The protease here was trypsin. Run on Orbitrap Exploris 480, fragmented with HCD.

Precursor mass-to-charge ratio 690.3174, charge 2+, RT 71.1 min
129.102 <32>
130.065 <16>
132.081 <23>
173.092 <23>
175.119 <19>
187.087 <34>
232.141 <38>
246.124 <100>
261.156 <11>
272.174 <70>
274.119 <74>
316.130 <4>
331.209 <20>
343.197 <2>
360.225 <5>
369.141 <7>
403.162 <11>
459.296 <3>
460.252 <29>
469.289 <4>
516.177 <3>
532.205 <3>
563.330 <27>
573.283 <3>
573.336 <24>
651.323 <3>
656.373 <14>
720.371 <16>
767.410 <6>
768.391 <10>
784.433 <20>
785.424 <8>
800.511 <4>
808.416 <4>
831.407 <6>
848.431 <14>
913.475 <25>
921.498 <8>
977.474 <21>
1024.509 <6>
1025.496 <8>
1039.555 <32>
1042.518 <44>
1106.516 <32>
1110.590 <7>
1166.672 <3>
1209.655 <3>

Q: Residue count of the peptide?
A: 11 residues.

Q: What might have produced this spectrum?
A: SWEEQM(ox)IEVGR, probability 99%

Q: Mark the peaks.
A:
175.12: y1
232.14: y2
331.21: y3
460.25: y4
573.34: y5
720.37: y6
848.43: y7
977.47: y8
1106.52: y9
274.12: b2
403.16: b3
532.21: b4
656.37: y6-64
784.43: y7-64
831.41: y7-17
913.48: y8-64
1042.52: y9-64
246.12: a2
316.13: WE internal